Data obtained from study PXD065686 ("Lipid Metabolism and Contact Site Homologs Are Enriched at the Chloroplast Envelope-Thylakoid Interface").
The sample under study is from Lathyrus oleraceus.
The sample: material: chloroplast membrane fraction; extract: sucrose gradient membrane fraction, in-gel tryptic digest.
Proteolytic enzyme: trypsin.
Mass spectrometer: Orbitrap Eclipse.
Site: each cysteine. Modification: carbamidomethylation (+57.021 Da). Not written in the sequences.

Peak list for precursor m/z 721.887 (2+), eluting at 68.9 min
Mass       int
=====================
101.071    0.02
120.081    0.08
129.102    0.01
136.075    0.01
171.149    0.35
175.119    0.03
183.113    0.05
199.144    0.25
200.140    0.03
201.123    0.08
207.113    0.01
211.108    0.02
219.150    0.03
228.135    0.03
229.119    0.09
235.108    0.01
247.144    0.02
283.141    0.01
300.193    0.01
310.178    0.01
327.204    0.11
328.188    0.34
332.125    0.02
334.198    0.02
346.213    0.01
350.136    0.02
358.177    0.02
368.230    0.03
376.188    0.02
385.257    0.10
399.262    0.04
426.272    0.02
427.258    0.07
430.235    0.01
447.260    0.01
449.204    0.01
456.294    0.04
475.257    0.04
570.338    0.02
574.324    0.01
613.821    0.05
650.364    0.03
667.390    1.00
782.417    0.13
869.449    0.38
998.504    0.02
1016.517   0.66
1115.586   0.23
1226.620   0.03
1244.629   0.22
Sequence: VVQ(deam)VFSDPNAPLR
Est. probability: 0.99
Molecular formula: C65H103N17O20 | Share of listed intensity explained: 92% | Protein match: NAD(P)-binding domain-containing protein (KIW84_075688, A0A9D4ZZT6) | Organism: Pisum sativum | Order taken from the database: P11-L12
Labelled peaks:
120.081 → imm(F)
171.149 → a2
175.119 → y1
199.144 → b2
201.123 → int VQ(deam)-CO
207.113 → int FS-CO
219.150 → int VF-CO
229.119 → int VQ(deam)
235.108 → int FS
247.144 → int VF
283.141 → int PNA
300.193 → a3
310.178 → b3-H2O
328.188 → b3
332.125 → int FSD-H2O
334.198 → y6++
350.136 → int FSD
368.230 → y3-NH3
376.188 → int Q(deam)VF
385.257 → y3
399.262 → a4
427.258 → b4
449.204 → int VFSD
456.294 → y4
475.257 → int VQ(deam)VF
570.338 → y5
574.324 → b5
650.364 → y6-NH3
667.390 → y6
782.417 → y7
869.449 → y8
998.504 → y9-H2O
1016.517 → y9
1115.586 → y10
1226.620 → y11-H2O
1244.629 → y11